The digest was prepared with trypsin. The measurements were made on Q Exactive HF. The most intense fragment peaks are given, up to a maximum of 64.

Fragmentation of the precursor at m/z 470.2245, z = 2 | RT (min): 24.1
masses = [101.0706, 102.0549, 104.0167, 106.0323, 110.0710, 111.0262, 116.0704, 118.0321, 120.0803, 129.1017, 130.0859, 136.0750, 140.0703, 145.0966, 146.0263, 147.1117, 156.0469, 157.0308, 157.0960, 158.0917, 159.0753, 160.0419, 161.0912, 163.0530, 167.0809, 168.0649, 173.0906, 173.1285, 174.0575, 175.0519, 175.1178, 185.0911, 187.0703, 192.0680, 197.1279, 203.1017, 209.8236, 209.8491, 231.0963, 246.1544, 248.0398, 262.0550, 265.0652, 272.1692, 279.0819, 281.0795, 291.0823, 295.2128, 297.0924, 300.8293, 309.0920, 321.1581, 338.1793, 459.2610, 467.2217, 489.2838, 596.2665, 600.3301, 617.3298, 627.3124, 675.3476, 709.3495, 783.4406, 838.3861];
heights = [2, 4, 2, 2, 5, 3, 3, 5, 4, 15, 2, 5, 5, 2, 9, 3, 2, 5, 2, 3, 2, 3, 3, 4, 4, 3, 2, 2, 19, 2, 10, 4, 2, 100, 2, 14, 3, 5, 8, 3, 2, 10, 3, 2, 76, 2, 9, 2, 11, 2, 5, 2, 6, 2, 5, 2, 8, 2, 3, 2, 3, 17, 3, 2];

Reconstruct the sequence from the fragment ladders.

A neutral mass of 938.434 Da follows from the precursor at m/z 470.2245 with charge 2+.

y ladder from the C-terminus, baseline water + proton = 19.018:
y1 175.1178: +156.1000 = R
y2 338.1793: +163.0615 = Y
y3 467.2217: +129.0424 = E
y4 596.2665: +129.0448 = E
y5 709.3495: +113.0830 = L/I
y6 838.3861: +129.0366 = E
Going from the last y ion to the whole peptide (MH+): 101.06 = T

The spectrum matches TELEEYR, whose calculated mass is 938.435 Da. Telling L from I takes more than these masses.

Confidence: confident
Explained peaks: 709.3495: y5+ | 203.1017: a2+ | 175.1178: y1+ | 231.0963: b2+ | 596.2665: y4+ | 338.1793: y2+ | 136.0750: imm. Y | 467.2217: y3+ | 102.0549: imm. E | 158.0917: y1-NH3+ | 838.3861: y6+ | 321.1581: y2-NH3+